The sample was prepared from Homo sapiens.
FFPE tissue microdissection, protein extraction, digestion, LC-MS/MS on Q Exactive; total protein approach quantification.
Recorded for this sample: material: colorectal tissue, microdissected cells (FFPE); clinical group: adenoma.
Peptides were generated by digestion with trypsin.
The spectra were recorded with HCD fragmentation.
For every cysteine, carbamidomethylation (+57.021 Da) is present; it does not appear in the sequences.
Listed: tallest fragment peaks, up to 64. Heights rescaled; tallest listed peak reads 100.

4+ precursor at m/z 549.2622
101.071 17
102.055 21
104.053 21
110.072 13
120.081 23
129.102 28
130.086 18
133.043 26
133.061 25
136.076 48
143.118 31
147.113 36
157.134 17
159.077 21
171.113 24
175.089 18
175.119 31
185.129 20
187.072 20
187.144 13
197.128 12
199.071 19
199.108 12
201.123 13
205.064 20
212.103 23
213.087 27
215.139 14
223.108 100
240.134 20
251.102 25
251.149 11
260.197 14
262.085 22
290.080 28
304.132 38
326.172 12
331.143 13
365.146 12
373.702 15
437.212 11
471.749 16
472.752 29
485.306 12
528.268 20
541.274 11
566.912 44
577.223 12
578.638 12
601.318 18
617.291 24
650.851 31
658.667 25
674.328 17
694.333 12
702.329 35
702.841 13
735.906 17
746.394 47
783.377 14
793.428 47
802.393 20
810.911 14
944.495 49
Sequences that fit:
  SYNPDLTGLCEPTPHDHIK 99%
Chemical formula: C95H144N26O32S
Error: +1.7 ppm
Matched intensity: 38%
Protein: E3 ubiquitin-protein ligase CBL-B (CBLB, Q13191)
Residues whose order the peaks leave open: S1-Y2, P4-D5, L6-L9, C10-E11, P12-T13, P14-H17
Explained peaks:
101.071 17 ?
102.055 21 Imm-E
104.053 21 ?
110.072 13 Imm-H
120.081 23 ?
129.102 28 y1-18
130.086 18 y1-17
133.043 26 Imm-C(cam)
133.061 25 ?
136.076 48 Imm-Y
143.118 31 ?
147.113 36 y1
157.134 17 ?
159.077 21 ?
171.113 24 ?
175.089 18 ?
175.119 31 ?
185.129 20 ?
187.072 20 ?
187.144 13 ?
197.128 12 ?
199.071 19 ?
199.108 12 ?
201.123 13 ?
205.064 20 ?
212.103 23 ?
213.087 27 ?
215.139 14 ?
223.108 100 a2
240.134 20 ?
251.102 25 b2
251.149 11 ?
260.197 14 y2
262.085 22 ?
290.080 28 ?
304.132 38 ?
326.172 12 int(PDL)
331.143 13 int(GLC)
365.146 12 b3
373.702 15 y6(2+)
437.212 11 ?
471.749 16 ?
472.752 29 y8(2+)
485.306 12 ?
528.268 20 y9-18(2+)
541.274 11 ?
566.912 44 ?
577.223 12 b5
578.638 12 ?
601.318 18 ?
617.291 24 y10(2+)
650.851 31 ?
658.667 25 ?
674.328 17 ?
694.333 12 ?
702.329 35 ?
702.841 13 ?
735.906 17 ?
746.394 47 y6
783.377 14 ?
793.428 47 ?
802.393 20 ?
810.911 14 ?
944.495 49 y8